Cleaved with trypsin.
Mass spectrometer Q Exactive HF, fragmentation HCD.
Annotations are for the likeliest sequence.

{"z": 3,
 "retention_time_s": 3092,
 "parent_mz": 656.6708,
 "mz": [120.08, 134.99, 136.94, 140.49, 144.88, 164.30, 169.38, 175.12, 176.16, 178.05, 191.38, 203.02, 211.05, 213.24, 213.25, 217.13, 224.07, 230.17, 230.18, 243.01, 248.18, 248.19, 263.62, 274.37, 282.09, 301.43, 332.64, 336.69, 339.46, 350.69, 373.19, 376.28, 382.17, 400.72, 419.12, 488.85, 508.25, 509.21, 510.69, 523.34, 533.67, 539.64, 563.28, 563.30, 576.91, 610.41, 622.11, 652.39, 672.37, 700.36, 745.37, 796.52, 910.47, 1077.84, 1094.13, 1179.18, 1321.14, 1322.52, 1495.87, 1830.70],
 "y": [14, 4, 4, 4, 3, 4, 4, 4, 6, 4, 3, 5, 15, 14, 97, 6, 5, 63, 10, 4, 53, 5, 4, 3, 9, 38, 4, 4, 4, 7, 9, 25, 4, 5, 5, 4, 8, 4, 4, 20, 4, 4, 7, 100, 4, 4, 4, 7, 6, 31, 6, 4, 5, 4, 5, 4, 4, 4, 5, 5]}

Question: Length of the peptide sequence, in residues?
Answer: Its length is 12 residues.

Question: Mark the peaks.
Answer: 376.28 is y1; 523.34 is y2; 652.39 is y3; 910.47 is y5; 563.30 is b3; 700.36 is b4; 350.69 is b4++; 672.37 is a4; 419.12 is internal-C(cam)EE; 120.08 is immonium F; 230.17 is intact tag

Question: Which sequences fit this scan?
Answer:
* (tmt)-FADHVVC(cam)EEEFK(tmt) | 0.99